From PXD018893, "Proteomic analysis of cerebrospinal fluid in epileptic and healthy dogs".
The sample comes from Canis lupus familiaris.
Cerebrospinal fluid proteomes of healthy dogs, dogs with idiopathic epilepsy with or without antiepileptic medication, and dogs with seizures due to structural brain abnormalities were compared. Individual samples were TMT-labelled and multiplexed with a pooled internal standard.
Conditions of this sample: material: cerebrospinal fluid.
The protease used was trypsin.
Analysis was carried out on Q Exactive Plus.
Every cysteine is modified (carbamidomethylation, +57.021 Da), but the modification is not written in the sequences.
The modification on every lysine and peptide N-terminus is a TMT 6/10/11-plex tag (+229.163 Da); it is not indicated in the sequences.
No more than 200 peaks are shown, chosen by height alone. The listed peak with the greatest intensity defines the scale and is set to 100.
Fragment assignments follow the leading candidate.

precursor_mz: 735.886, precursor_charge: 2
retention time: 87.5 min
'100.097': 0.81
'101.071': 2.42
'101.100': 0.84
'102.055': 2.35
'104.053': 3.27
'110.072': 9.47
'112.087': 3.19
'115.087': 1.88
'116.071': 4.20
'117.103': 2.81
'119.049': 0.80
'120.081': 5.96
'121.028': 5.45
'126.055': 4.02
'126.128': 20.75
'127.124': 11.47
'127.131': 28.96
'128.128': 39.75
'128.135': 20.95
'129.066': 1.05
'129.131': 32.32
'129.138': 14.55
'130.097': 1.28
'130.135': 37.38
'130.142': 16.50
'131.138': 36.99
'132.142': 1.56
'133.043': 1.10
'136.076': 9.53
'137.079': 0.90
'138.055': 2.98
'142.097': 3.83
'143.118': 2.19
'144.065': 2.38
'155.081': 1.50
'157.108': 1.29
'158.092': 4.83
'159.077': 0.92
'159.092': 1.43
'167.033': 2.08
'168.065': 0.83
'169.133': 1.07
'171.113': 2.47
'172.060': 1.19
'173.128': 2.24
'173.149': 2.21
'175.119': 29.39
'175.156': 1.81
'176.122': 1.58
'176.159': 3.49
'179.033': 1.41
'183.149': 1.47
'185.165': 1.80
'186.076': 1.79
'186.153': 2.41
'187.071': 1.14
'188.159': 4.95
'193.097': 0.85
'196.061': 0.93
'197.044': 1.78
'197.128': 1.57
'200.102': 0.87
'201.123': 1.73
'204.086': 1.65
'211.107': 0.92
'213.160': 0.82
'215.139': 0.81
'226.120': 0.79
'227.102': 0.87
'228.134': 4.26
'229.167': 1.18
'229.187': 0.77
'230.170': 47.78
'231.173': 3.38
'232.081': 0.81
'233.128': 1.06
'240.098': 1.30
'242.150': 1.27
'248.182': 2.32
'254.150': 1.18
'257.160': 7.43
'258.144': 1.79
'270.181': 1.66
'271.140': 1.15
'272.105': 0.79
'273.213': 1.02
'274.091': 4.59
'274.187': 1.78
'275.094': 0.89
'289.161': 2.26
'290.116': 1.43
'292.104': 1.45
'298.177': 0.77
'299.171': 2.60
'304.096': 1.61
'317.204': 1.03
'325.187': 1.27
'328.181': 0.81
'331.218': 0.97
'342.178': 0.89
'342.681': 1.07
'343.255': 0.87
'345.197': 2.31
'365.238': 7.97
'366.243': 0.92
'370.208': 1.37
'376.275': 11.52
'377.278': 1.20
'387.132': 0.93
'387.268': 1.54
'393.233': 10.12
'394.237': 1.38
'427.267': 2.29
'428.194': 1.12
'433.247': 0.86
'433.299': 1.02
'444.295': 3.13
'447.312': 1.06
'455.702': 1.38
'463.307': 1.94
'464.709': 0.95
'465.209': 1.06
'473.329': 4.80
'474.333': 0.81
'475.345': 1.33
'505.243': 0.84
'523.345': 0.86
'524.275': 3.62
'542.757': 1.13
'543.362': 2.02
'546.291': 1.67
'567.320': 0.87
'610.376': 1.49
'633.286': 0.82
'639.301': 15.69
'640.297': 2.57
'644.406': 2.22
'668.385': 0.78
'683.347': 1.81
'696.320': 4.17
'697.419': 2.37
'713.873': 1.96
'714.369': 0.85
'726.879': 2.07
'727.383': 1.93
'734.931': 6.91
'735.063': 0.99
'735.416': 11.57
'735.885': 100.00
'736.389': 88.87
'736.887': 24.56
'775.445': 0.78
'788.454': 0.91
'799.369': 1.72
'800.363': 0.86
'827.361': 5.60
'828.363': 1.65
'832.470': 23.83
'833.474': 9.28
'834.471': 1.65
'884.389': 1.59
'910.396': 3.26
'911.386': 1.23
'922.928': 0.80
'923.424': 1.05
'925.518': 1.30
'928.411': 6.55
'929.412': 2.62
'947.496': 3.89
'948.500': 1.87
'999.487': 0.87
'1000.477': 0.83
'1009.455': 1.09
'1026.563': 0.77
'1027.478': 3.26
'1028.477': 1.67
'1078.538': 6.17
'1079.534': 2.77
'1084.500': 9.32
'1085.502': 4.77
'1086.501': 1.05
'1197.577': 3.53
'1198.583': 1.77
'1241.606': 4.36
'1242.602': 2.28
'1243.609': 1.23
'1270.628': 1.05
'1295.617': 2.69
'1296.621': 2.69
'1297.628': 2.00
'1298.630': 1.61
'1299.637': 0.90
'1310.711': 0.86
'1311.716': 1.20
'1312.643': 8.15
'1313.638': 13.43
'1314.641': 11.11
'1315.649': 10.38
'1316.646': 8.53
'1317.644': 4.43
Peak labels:
* 175.119 = y1+ +R
* 274.187 = y2+ +V
* 387.268 = y3+ +I
* 444.295 = y4+ +G
* 543.362 = y5+ +V
* 644.406 = y6+ +T
* 775.445 = y7+ +M
* 832.470 = y8+ +G
* 947.496 = y9+ +D
* 1078.538 = y10+ +M
* 393.233 = b1+ +Y
* 524.275 = b2+ +M
* 639.301 = b3+ +D
* 696.320 = b4+ +G
* 827.361 = b5+ +M
* 928.411 = b6+ +T
* 1027.478 = b7+ +V
* 1084.500 = b8+ +G
* 1197.577 = b9+ +I
* 157.108 = y1-H2O+
* 158.092 = y1-NH3+
* 257.160 = y2-NH3+
* 427.267 = y4-NH3+
* 910.396 = b6-H2O+
* 365.238 = a1+
* 799.369 = a5+
* 999.487 = a7+
* 726.879 = prec-H2O++
* 735.885 = prec++
* 143.118 = int GI-CO
* 171.113 = int GI
* 173.128 = int TV-CO
* 185.165 = int IV-CO
* 201.123 = int TV
* 213.160 = int IV
* 258.144 = int TVG
* 270.181 = int VGI
* 272.105 = int GMT-H2O
* 290.116 = int GMT
* 304.096 = int MDG
* 104.053 = imm(M)
* 112.087 = imm(R-NH3)
* 136.076 = imm(Y)
* 230.170 = cleaved tag
* 126.128 = reporter ion
* 127.124 = reporter ion
* 127.131 = reporter ion
* 128.128 = reporter ion
* 128.135 = reporter ion
* 129.131 = reporter ion
* 129.138 = reporter ion
* 130.135 = reporter ion
* 130.142 = reporter ion
* 131.138 = reporter ion
* 132.142 = reporter ion 13C
* 137.079 = imm(Y) 13C
* 176.122 = y1+ 13C
* 231.173 = cleaved tag 13C
* 366.243 = a1+ 13C
* 394.237 = b1+ 13C
* 727.383 = prec-H2O++ 13C
* 736.389 = prec++ 13C
* 736.887 = prec++ 13C2
* 828.363 = b5+ 13C
* 833.474 = y8+ 13C
* 834.471 = y8+ 13C2
* 929.412 = b6+ 13C
* 948.500 = y9+ 13C
* 1028.477 = b7+ 13C
* 1079.534 = y10+ 13C
* 1085.502 = b8+ 13C
* 1086.501 = b8+ 13C2
* 1198.583 = b9+ 13C
Match: YMDGMTVGIVR
Reliability: 99%
Calculated monoisotopic mass: 1469.7573 Da
Matched intensity: 73%
Protein match: Fibulin-1 (FBLN1, A0A8P0P8W2)
Precursor neutral mass: 1469.757 Da
Order taken from the database: none